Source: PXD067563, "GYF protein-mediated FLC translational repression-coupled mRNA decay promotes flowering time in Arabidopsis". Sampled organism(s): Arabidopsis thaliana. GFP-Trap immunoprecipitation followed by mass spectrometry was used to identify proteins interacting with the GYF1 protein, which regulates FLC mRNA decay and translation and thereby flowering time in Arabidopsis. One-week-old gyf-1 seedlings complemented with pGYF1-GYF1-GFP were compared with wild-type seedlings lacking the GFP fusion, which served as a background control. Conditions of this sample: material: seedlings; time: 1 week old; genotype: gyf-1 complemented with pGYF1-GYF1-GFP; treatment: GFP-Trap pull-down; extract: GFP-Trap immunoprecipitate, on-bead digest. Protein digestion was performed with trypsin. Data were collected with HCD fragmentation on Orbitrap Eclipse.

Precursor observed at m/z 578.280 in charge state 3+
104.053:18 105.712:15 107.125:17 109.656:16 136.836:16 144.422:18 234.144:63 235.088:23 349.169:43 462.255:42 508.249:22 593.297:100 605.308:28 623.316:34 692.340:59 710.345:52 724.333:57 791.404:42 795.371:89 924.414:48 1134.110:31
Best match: EHSVGLSVEAMMLDSK [very high]
Molecular formula: C72H121N19O26S2
Matched intensity: 81%
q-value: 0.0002
Observed mass: 1731.818 Da
Order taken from the database: E1-L6, S15-K16
Identified fragments: 593.297 is y5, 795.371 is y7, 234.144 is y2, 692.340 is b7-H2O, 724.333 is y6, 710.345 is b7, 924.414 is y8, 349.169 is y3, 462.255 is y4, 791.404 is b8-H2O, 623.316 is b6, 605.308 is b6-H2O, 104.053 is imm M